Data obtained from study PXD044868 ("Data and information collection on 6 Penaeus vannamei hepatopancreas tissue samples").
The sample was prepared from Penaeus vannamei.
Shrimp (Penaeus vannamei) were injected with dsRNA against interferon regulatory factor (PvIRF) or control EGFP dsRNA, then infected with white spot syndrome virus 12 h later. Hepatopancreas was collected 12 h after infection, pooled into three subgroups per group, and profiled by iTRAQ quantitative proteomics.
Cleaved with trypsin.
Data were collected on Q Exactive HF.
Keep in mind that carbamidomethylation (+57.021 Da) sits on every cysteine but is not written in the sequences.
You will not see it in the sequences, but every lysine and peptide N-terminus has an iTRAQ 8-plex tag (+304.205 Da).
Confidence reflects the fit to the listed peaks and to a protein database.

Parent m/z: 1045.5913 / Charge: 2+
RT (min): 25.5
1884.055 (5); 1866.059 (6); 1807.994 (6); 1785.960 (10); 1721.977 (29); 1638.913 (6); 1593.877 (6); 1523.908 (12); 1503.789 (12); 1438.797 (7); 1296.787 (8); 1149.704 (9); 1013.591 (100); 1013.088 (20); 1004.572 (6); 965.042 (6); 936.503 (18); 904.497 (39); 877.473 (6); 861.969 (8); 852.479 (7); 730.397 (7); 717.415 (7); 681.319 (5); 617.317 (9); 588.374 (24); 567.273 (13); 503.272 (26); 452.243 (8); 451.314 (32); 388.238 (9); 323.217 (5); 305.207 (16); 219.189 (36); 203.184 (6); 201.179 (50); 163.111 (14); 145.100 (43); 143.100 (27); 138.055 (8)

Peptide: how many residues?
Peptide length = 9 residues.

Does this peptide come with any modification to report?
Yes. Present: oxidation on M1.

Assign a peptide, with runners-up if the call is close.
M[Oxidation]DNIFKEHK, 99%

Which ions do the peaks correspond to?
451.314: y(1)
588.374: y(2)
717.415: y(3)
1149.704: y(4)
1296.787: y(5)
1523.908: y(7)
1638.913: y(8)
452.243: b(1)
567.273: b(2)
681.319: b(3)
503.272: b(2)-CH4SO
617.317: b(3)-CH4SO
730.397: b(4)-CH4SO
1438.797: b(7)-CH4SO
1013.591: precursor-CH4SO²⁺

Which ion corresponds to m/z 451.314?
The peak at m/z 451.314 is assigned to y(1), which represents the last residue (K), charge 1+.

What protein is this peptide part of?
Hemocyanin subunit L2 (C7M84_018733, A0A423SGU8), residues 51 to 59; number of other genes with the same peptide: 29.